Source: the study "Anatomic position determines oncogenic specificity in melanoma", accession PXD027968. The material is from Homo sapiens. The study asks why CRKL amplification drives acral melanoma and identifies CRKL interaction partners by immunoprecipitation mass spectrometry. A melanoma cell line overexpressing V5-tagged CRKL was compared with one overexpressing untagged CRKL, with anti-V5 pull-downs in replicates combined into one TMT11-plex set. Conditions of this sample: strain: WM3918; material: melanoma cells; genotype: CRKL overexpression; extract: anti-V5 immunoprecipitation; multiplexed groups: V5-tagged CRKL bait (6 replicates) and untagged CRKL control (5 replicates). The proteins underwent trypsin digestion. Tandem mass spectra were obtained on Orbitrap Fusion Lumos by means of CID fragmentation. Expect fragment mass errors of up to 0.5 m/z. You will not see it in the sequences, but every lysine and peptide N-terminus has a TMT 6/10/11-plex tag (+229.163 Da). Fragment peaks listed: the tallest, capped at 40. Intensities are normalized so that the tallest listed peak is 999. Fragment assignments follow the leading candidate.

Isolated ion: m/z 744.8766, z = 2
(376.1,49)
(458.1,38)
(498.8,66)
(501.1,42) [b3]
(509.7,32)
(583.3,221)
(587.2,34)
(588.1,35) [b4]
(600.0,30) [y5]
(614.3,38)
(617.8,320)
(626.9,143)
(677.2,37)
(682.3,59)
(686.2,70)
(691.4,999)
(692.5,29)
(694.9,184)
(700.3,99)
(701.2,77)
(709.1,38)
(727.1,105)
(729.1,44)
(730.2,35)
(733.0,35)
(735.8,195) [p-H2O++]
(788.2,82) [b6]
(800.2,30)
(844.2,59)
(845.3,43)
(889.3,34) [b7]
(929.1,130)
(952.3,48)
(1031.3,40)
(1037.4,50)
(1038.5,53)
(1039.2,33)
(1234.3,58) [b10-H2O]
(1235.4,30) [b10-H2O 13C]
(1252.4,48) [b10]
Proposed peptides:
1. LSASSLTM[+15.9949]ESFA (85%)
2. other (15%)
PTMs: oxidation on M8; Monoisotopic mass: 1487.7381 Da; Explained intensity: 15%; Measured neutral mass: 1487.739 Da; Specificity: one end was not made by the enzyme